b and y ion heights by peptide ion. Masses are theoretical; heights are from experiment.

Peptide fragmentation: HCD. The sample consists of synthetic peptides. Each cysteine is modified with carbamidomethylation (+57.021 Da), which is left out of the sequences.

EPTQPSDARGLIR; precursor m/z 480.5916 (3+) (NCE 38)
175.119 = 23 [y(1)]
227.103 = 1 [b(2)]
288.203 = 2 [y(2)]
307.708 = 2 [y(5)++]
343.227 = 88 [y(6)++]
400.741 = 4 [y(7)++]
444.257 = 7 [y(8)++]
458.309 = 11 [y(4)]
492.783 = 100 [y(9)++]
556.812 = 5 [y(10)++]
607.336 = 16 [y(11)++]
655.862 = 1 [y(12)++]
685.447 = 1 [y(6)]
984.559 = 1 [y(9)]

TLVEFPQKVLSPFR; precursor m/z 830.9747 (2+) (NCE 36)
175.119 = 6 [y(1)]
215.139 = 60 [b(2)]
314.207 = 21 [b(3)]
419.240 = 8 [y(3)]
423.763 = 1 [y(7)++]
443.250 = 11 [b(4)]
487.793 = 1 [y(8)++]
506.272 = 13 [y(4)]
536.319 = 16 [y(9)++]
590.318 = 1 [b(5)]
609.853 = 8 [y(10)++]
619.356 = 16 [y(5)]
674.375 = 1 [y(11)++]
718.425 = 21 [y(6)]
723.909 = 3 [y(12)++]
780.451 = 1 [y(13)++]
846.520 = 18 [y(7)]
974.578 = 11 [y(8)]
1042.593 = 1 [b(9)]
1071.631 = 100 [y(9)]
1218.699 = 23 [y(10)]
1347.742 = 20 [y(11)]
1446.810 = 9 [y(12)]

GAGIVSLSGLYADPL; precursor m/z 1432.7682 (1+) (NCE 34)
129.066 = 4 [b(2)]
186.087 = 17 [b(3)]
229.155 = 100 [y(2)]
299.171 = 82 [b(4)]
344.182 = 28 [y(3)]
398.240 = 39 [b(5)]
485.272 = 34 [b(6)]
578.282 = 6 [y(5)]
598.356 = 14 [b(7)]
685.388 = 13 [b(8)]
691.366 = 5 [y(6)]
742.409 = 23 [b(9)]
855.493 = 9 [b(10)]
1018.557 = 3 [b(11)]

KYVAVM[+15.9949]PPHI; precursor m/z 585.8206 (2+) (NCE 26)
132.102 = 1 [y(1)]
269.161 = 5 [y(2)]
292.166 = 28 [b(2)]
366.214 = 4 [y(3)]
391.234 = 21 [b(3)]
440.241 = 2 [y(8)++]
462.271 = 15 [b(4)]
463.266 = 67 [y(4)]
520.273 = 28 [b(9)++]
521.773 = 2 [y(9)++]
561.340 = 15 [b(5)]
610.302 = 34 [y(5)]
708.375 = 16 [b(6)]
709.370 = 30 [y(6)]
780.407 = 69 [y(7)]
805.428 = 2 [b(7)]
879.476 = 100 [y(8)]
1042.539 = 66 [y(9)]

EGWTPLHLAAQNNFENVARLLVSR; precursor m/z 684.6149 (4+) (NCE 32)
175.119 = 21 [y(1)]
187.071 = 12 [b(2)]
373.151 = 10 [b(3)]
407.767 = 12 [y(7)++]
474.198 = 9 [b(4)]
514.322 = 44 [y(9)++]
578.844 = 61 [y(10)++]
652.378 = 81 [y(11)++]
709.399 = 72 [y(12)++]
754.754 = 100 [y(20)+++]
766.421 = 90 [y(13)++]
788.436 = 60 [y(21)+++]
792.413 = 12 [b(21)+++]
830.450 = 39 [y(14)++]
865.968 = 53 [y(15)++]
901.487 = 86 [y(16)++]
958.029 = 55 [y(17)++]
1026.558 = 23 [y(18)++]

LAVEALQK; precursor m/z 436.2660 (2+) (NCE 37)
147.113 = 23 [y(1)]
185.128 = 100 [b(2)]
275.171 = 56 [y(2)]
284.197 = 4 [b(3)]
344.205 = 1 [y(6)++]
388.255 = 37 [y(3)]
413.239 = 14 [b(4)]
459.293 = 63 [y(4)]
484.277 = 11 [b(5)]
588.335 = 57 [y(5)]
687.404 = 51 [y(6)]
758.441 = 38 [y(7)]

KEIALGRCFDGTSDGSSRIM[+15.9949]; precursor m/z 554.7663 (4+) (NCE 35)
166.053 = 100 [y(1)]
258.145 = 6 [b(2)]
261.639 = 1 [y(4)++]
279.137 = 10 [y(2)]
305.155 = 4 [y(5)++]
333.666 = 1 [y(6)++]
371.229 = 9 [b(3)]
397.538 = 2 [b(10)+++]
435.238 = 10 [y(3)]
442.266 = 10 [b(4)]
464.755 = 4 [b(8)++]
522.270 = 35 [y(4)]
538.289 = 5 [b(9)++]
595.803 = 12 [b(10)++]
609.302 = 14 [y(5)]
624.314 = 14 [b(11)++]
666.324 = 29 [y(6)]
674.838 = 5 [b(12)++]
775.867 = 2 [b(14)++]
781.351 = 10 [y(7)]
868.383 = 4 [y(8)]

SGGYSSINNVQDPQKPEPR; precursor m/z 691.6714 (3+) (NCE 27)
145.061 = 8 [b(2)]
175.119 = 2 [y(1)]
202.082 = 14 [b(3)]
272.172 = 16 [y(2)]
365.146 = 11 [b(4)]
426.240 = 11 [y(7)++]
452.178 = 6 [b(5)]
483.754 = 3 [y(8)++]
498.267 = 13 [y(4)]
539.210 = 2 [b(6)]
547.783 = 7 [y(9)++]
597.317 = 9 [y(10)++]
652.294 = 2 [b(7)]
654.339 = 13 [y(11)++]
711.360 = 49 [y(12)++]
767.902 = 27 [y(13)++]
811.418 = 49 [y(14)++]
851.473 = 16 [y(7)]
854.934 = 100 [y(15)++]
936.466 = 8 [y(16)++]
964.977 = 9 [y(17)++]
966.500 = 3 [y(8)]
993.487 = 3 [y(18)++]
1094.559 = 4 [y(9)]

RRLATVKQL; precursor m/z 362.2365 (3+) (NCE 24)
132.102 = 8 [y(1)]
157.108 = 1 [b(2)++]
213.650 = 1 [b(3)++]
260.160 = 3 [y(2)]
299.693 = 2 [b(5)++]
349.227 = 18 [b(6)++]
388.255 = 1 [y(3)]
413.275 = 100 [b(7)++]
477.304 = 22 [b(8)++]

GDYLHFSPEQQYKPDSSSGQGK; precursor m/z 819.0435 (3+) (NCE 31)
147.113 = 8 [y(1)]
204.134 = 16 [y(2)]
336.119 = 21 [b(3)]
389.214 = 7 [y(4)]
476.246 = 4 [y(5)]
495.746 = 6 [y(10)++]
586.262 = 19 [b(5)]
587.762 = 5 [b(10)++]
650.310 = 12 [y(7)]
651.791 = 6 [b(11)++]
705.336 = 8 [y(13)++]
733.323 = 18 [b(12)++]
733.330 = 18 [b(6)]
765.337 = 11 [y(8)]
820.362 = 20 [b(7)]
861.900 = 25 [y(16)++]
862.390 = 100 [y(9)]
935.434 = 33 [y(17)++]
990.485 = 14 [y(10)]
1003.964 = 26 [y(18)++]
1046.458 = 9 [b(9)]
1153.548 = 9 [y(11)]
1174.516 = 9 [b(10)]
1302.575 = 8 [b(11)]
1465.638 = 9 [b(12)]

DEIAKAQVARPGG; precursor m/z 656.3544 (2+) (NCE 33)
133.061 = 1 [y(2)]
230.114 = 19 [y(3)]
245.077 = 76 [b(2)]
358.161 = 49 [b(3)]
386.215 = 10 [y(4)]
429.198 = 16 [b(4)]
442.259 = 36 [y(9)++]
457.252 = 22 [y(5)]
477.778 = 31 [y(10)++]
534.320 = 19 [y(11)++]
541.801 = 15 [b(10)++]
556.320 = 20 [y(6)]
590.328 = 3 [b(11)++]
598.841 = 11 [y(12)++]
618.838 = 1 [b(12)++]
628.330 = 12 [b(6)]
684.379 = 42 [y(7)]
755.416 = 100 [y(8)]
855.457 = 3 [b(8)]
883.511 = 36 [y(9)]
926.494 = 1 [b(9)]
954.548 = 35 [y(10)]
1067.632 = 4 [y(11)]
1082.595 = 4 [b(10)]

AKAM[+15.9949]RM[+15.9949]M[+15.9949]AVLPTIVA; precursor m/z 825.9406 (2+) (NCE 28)
189.123 = 7 [y(2)]
200.139 = 3 [b(2)]
500.308 = 56 [y(5)]
519.748 = 16 [b(9)++]
576.290 = 50 [b(10)++]
613.392 = 16 [y(6)]
624.817 = 11 [b(11)++]
675.341 = 70 [b(12)++]
731.883 = 100 [b(13)++]
781.417 = 77 [b(14)++]
1038.489 = 19 [b(9)]
1151.573 = 74 [b(10)]

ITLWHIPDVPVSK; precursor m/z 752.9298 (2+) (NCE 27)
147.113 = 6 [y(1)]
215.139 = 9 [b(2)]
234.145 = 22 [y(2)]
328.223 = 5 [b(3)]
430.266 = 48 [y(4)]
496.282 = 20 [y(9)++]
514.302 = 8 [b(4)]
529.334 = 40 [y(5)]
586.827 = 4 [b(10)++]
589.322 = 26 [y(10)++]
645.864 = 17 [y(11)++]
651.361 = 39 [b(5)]
696.388 = 14 [y(12)++]
741.414 = 100 [y(7)]
764.445 = 70 [b(6)]
854.498 = 34 [y(8)]
976.525 = 22 [b(8)]
991.557 = 41 [y(9)]
1075.594 = 22 [b(9)]
1177.636 = 10 [y(10)]
1271.715 = 10 [b(11)]
1290.720 = 1 [y(11)]
1358.747 = 2 [b(12)]